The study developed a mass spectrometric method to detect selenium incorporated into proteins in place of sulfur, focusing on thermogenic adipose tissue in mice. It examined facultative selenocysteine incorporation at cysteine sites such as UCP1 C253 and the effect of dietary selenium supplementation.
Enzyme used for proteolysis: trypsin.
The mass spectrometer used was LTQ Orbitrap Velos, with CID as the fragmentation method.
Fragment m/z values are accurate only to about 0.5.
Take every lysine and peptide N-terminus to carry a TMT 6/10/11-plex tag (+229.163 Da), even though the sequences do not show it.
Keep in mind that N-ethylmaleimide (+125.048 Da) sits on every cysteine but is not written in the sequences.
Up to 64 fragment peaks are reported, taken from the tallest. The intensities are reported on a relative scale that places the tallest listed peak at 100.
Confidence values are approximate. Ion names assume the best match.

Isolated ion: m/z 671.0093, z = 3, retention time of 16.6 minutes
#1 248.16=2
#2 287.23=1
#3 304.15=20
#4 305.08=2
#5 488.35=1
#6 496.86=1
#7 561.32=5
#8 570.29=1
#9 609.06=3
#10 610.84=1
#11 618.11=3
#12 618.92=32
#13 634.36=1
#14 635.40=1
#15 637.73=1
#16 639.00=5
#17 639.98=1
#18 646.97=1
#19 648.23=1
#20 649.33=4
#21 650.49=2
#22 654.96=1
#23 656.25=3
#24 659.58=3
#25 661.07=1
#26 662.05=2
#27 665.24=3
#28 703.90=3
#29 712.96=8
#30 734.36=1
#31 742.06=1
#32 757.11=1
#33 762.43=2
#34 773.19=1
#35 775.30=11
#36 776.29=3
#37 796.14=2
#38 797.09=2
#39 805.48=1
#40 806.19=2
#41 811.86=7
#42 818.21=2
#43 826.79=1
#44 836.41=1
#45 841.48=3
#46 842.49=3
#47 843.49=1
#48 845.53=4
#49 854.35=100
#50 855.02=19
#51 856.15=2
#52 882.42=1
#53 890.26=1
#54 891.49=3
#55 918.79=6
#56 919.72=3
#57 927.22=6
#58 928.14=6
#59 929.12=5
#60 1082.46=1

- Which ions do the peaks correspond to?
  304.15 -> y2+ +ER; 775.30 -> y7+; 762.43 -> y11++; 845.53 -> b3+ +EEK; 561.32 -> b5++ +FE; 618.92 -> b6++ +D; 712.96 -> b8++ +TS; 797.09 -> b10++ +PA; 854.35 -> b11++ +D; 918.79 -> b12++ +E; 656.25 -> y6-H2O+; 703.90 -> b8-H2O++; 665.24 -> p-H2O+++; 776.29 -> y7+ isotope

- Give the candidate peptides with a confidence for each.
  EEKFEDTSPADER
Certainty: 99%

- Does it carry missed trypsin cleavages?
  1, after K3.

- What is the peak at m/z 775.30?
  The peak at m/z 775.30 is y7+: the last 7 residues (TSPADER), charge 1+.

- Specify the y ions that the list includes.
  y2, y7 and y11.

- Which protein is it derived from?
  Heat shock protein 75 kDa, mitochondrial (Trap1, Q9CQN1), residues 563 to 575.